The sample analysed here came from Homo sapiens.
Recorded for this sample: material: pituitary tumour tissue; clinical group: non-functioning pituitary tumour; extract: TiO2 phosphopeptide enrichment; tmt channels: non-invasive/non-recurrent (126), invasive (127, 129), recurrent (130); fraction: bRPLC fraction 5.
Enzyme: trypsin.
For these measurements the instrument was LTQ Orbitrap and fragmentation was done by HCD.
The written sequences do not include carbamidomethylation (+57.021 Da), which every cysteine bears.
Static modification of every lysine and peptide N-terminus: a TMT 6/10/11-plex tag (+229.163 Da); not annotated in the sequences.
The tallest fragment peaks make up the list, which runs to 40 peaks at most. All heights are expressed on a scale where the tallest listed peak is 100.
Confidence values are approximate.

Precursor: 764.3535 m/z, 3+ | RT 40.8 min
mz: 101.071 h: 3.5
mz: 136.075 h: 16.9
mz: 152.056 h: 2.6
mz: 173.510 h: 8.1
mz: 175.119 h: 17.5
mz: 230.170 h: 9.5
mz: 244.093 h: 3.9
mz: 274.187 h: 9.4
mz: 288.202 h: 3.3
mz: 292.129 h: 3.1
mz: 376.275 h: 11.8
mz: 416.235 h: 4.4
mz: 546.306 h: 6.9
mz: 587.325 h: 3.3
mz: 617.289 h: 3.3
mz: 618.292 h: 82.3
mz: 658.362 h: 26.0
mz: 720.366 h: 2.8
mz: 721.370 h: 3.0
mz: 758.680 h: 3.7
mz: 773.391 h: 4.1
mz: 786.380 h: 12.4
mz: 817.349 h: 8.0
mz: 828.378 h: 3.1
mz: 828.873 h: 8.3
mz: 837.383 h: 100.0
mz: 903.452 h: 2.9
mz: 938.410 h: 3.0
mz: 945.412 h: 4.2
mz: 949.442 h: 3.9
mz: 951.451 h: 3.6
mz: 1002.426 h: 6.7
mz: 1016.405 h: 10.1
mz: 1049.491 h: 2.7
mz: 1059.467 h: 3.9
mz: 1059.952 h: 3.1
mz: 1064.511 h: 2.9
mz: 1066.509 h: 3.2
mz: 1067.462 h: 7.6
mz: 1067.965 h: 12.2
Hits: no reliable match